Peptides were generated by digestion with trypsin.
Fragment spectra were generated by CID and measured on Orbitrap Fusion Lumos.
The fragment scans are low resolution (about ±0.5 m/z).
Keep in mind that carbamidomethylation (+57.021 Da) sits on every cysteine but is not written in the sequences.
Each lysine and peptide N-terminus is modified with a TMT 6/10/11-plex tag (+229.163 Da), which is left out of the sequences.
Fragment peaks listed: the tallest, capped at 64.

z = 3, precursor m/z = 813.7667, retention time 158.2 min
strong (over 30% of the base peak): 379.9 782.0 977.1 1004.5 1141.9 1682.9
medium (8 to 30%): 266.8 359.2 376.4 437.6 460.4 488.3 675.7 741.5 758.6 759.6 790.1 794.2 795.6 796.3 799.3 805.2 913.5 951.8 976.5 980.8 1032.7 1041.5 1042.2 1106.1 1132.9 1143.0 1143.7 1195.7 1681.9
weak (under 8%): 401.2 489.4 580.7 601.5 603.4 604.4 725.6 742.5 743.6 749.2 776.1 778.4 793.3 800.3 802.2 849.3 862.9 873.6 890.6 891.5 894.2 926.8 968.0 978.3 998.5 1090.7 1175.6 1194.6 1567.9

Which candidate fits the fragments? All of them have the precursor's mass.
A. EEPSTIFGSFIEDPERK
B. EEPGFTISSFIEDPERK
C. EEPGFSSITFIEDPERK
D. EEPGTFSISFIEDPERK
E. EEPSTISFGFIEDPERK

D, namely EEPGTFSISFIEDPERK.

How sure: secure
Ion assignments:
m/z 376.4: y(1) +K
m/z 266.8: y(2)²⁺ +R
m/z 758.6: y(4) +PE
m/z 379.9: y(4)²⁺
m/z 873.6: y(5) +D
m/z 437.6: y(5)²⁺
m/z 675.7: y(9)²⁺
m/z 849.3: y(12)²⁺ +FSI
m/z 976.5: y(15)²⁺ +PGT
m/z 359.2: b(1) +E
m/z 488.3: b(2) +E
m/z 743.6: b(5) +PGT
m/z 1090.7: b(8) +FSI
m/z 1681.9: b(13)
m/z 741.5: y(4)-NH3
m/z 460.4: a(2)
m/z 489.4: b(2)+i
m/z 759.6: y(4)+i